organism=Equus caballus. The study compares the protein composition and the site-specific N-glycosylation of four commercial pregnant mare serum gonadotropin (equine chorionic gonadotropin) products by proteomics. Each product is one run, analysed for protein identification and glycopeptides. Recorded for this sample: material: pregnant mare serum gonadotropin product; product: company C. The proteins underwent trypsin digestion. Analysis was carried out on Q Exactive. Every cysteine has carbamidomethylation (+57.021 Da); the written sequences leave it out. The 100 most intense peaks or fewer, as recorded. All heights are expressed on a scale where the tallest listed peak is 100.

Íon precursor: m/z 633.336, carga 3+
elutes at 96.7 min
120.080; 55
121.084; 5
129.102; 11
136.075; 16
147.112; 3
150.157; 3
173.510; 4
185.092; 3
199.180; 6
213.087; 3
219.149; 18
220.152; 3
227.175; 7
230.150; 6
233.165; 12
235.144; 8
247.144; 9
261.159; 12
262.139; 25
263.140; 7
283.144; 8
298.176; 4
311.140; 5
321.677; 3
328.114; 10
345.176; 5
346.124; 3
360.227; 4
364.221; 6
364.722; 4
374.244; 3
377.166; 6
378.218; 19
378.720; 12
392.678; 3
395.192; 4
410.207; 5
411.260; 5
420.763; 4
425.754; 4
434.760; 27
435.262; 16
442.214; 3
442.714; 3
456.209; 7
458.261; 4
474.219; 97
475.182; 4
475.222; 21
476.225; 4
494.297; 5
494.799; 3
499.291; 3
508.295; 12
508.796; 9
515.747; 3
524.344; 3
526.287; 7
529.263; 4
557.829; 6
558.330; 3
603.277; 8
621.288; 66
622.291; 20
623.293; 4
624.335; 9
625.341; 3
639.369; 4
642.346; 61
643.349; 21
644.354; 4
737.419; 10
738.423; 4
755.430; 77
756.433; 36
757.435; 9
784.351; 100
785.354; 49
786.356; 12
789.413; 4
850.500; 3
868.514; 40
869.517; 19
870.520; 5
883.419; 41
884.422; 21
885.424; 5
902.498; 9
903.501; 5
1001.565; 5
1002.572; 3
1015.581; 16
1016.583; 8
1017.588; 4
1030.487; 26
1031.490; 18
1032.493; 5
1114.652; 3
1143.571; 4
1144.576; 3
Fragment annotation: 147.112 y1 +K, 262.139 y2 +D, 377.166 y3 +D, 474.219 y4 +P, 621.288 y5 +F, 784.351 y6 +Y, 392.678 y6^2, 883.419 y7 +V, 442.214 y7^2, 1030.487 y8 +F, 515.747 y8^2, 1143.571 y9 +L, 230.150 b2 +TK, 345.176 b3 +D, 529.263 b5 +PS, 642.346 b6 +I, 321.677 b6^2, 755.430 b7 +I, 378.218 b7^2, 868.514 b8 +L, 434.760 b8^2, 1015.581 b9 +F, 508.295 b9^2, 1114.652 b10 +V, 557.829 b10^2, 129.102 y1-H2O, 456.209 y4-H2O, 603.277 y5-H2O, 624.335 b6-H2O, 737.419 b7-H2O, 850.500 b8-H2O, 425.754 b8-H2O^2, 499.291 b9-H2O^2, 185.092 internal PS, 199.180 internal II-CO, 213.087 internal DP, 219.149 internal FV-CO, 227.175 internal II, 233.165 internal LF-CO, 235.144 internal VY-CO, 247.144 internal FV, 261.159 internal LF, 263.140 internal VY, 283.144 internal YF-CO, 298.176 internal PSI, 311.140 internal YF, 328.114 internal PDD, 360.227 internal LFV, 374.244 internal ILF, 410.207 internal FVY, 411.260 internal PSII, 475.182 internal FPDD, 524.344 internal PSIIL, 120.080 F immonium, 136.075 Y immonium, 121.084 F immonium M+1, 220.152 internal FV-CO M+1, 378.720 b7^2 M+1, 435.262 b8^2 M+1, 442.714 y7^2 M+1, 475.222 y4 M+1, 476.225 y4 M+2, 508.796 b9^2 M+1, 558.330 b10^2 M+1, 622.291 y5 M+1, 623.293 y5 M+2, 625.341 b6-H2O M+1, 643.349 b6 M+1, 644.354 b6 M+2, 738.423 b7-H2O M+1, 756.433 b7 M+1, 757.435 b7 M+2, 785.354 y6 M+1, 786.356 y6 M+2, 869.517 b8 M+1, 870.520 b8 M+2, 884.422 y7 M+1, 885.424 y7 M+2, 1016.583 b9 M+1, 1017.588 b9 M+2, 1031.490 y8 M+1, 1032.493 y8 M+2, 1144.576 y9 M+1
Rank 1: TKDPSIILFVYFPDDK
Posterior probability: 99%
Monoisotopic mass: 1896.9873 Da; From protein: Lipocalin/cytosolic fatty-acid binding domain-containing protein (LOC100050100, A0A9L0RPN5); Position in protein: 122-137; Cleavage: one end was not made by the enzyme